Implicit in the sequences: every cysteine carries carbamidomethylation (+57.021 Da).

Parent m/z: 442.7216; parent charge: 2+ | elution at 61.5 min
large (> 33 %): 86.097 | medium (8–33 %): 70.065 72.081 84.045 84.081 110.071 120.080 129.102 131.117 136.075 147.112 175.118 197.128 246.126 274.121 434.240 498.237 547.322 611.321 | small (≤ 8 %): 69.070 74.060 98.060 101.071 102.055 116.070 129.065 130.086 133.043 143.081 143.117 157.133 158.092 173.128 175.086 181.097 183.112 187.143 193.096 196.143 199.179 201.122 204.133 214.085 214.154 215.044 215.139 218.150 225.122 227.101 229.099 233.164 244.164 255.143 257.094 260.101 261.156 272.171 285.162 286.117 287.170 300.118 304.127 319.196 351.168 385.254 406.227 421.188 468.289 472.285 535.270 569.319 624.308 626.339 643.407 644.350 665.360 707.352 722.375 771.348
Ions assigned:
y1 +K	147.112
y2 +G	204.133
y3 +M(+15.99)	351.168
y4 +F	498.237
y5 +I	611.321
y6 +C	771.348
b2 +LC	274.121
y1-H2O	129.102
y1-NH3	130.086
y3-CH4SO	287.170
y4-CH4SO	434.240
y5-CH4SO	547.322
y6-CH4SO	707.352
a2	246.126
CIF internal	421.188
immonium K-NH3	84.081
immonium L/I	86.097
immonium F	120.080
immonium C(cam)	133.043
Likeliest peptide: LCIFM(+15.99)GK (99%)
Elemental formula: C39H65N9O10S2; Calculated mass: 883.4296 Da; Explained intensity: 50%; Cleavages seen: 6 of 6; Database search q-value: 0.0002; Precursor neutral mass: 883.429 Da; Order not fixed by the main ion series: none

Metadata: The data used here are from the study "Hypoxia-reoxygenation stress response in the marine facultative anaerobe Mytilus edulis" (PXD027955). The sample was obtained from Mytilus edulis. Conditions of this sample: material: digestive gland mitochondria; extract: phosphoprotein enrichment; treatment: normoxic control. Digestion protease: trypsin. Acquisition was done on Q Exactive.